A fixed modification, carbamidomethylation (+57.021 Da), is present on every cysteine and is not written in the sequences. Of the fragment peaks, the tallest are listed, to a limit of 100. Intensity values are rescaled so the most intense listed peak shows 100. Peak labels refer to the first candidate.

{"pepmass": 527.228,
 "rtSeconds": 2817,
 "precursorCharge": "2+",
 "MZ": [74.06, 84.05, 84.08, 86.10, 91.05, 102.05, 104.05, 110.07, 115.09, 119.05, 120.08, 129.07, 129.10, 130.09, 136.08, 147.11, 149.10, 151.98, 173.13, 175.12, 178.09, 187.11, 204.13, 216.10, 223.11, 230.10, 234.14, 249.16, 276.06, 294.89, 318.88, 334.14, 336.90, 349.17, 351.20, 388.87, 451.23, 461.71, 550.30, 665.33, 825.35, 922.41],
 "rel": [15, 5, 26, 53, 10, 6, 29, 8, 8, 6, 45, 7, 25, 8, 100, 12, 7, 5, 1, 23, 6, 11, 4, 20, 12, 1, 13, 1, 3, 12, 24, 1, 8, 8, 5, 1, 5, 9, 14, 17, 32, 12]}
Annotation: 175.12 -> y1, 451.23 -> y3, 550.30 -> y4, 665.33 -> y5, 825.35 -> y6, 922.41 -> y7, 461.71 -> y7^2, 84.05 -> imm. E-H2O, 102.05 -> imm. E, 104.05 -> imm. M, 120.08 -> imm. F
Call: MPCDVFER (0.99)
Mods: only the fixed ones
Formula: C44H68N12O14S2
Calculated mass: 1052.4419 Da
Explained intensity: 32%
Bonds covered: 6 of 7

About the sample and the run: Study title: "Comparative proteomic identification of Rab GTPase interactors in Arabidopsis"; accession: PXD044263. In terms of species, the sample is from Arabidopsis thaliana. Recorded for this sample: strain: Col-0; material: roots; treatment: naphthyl acetic acid; dose: 5 µM; time: 3 days after treatment (17 days growth); medium: 0.3x Murashige and Skoog, 1% sucrose, liquid; extract: anti-GFP co-immunoprecipitation of crosslinked microsomes. Digestion: trypsin. Data were collected on Q Exactive.